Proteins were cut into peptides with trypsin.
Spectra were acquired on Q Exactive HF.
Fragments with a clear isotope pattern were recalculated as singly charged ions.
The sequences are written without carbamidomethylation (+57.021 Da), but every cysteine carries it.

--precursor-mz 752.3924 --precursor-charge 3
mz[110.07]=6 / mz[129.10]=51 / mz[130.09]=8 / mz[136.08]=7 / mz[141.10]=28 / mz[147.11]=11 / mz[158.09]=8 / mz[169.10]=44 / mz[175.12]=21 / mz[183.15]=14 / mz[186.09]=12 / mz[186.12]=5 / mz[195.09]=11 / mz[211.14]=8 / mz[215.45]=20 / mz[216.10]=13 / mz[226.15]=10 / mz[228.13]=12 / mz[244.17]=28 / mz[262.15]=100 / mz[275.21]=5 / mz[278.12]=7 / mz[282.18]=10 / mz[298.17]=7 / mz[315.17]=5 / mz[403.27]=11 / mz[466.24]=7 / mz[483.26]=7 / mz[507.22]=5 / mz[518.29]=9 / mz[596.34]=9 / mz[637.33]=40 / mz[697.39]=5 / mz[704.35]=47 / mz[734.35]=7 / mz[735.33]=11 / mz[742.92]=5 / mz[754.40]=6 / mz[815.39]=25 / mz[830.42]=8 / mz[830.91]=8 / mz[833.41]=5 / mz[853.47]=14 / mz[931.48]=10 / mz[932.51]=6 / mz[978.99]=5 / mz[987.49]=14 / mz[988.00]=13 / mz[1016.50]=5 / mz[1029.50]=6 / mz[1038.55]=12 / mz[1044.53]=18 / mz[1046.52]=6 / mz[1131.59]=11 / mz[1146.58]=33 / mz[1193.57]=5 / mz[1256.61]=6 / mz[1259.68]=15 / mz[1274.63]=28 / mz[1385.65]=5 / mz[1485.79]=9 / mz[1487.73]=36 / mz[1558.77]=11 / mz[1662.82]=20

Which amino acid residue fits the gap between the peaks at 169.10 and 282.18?
Difference 113.08, in line with leucine or isoleucine (L/I) (residue mass 113.08).

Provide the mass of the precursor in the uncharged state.
The calculation (m/z − 1.00728) × 3 returns 2254.155 Da.

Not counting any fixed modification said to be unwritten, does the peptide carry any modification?
No.

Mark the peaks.
147.11 = y1 +K | 275.21 = y2 +K | 403.27 = y3 +Q | 518.29 = y4 +D | 704.35 = y6 +GE | 931.48 = y8 +VQ | 1146.58 = y10 +TN | 1274.63 = y12 +GA | 1558.77 = y15 +GVQ | 830.42 = y16++ +T | 987.49 = y19++ +SNL | 169.10 = b2 +AP | 282.18 = b3 +I | 483.26 = b5 +SN | 596.34 = b6 +L | 697.39 = b7 +T | 754.40 = b8 +G | 853.47 = b9 +V | 1038.55 = b11 +QG | 129.10 = y1-H2O | 130.09 = y1-NH3 | 315.17 = y5-H2O++ | 815.39 = y7-NH3 | 1256.61 = y12-H2O | 1385.65 = y13-NH3 | 978.99 = y19-NH3++ | 466.24 = b5-NH3 | 1046.52 = b21-NH3++ | 141.10 = a2 | 158.09 = int QG-CO | 183.15 = int PI-CO | 186.09 = int QG | 211.14 = int PI | 216.10 = int TN | 228.13 = int NL | 298.17 = int PIS

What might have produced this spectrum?
#1 APISNLTGVQGATNVQGEDQKK (prob. 99%)

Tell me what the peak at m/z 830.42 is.
m/z 830.42 corresponds to y16++, i.e. the last 16 residues (TGVQGATNVQGEDQKK), charge 2+.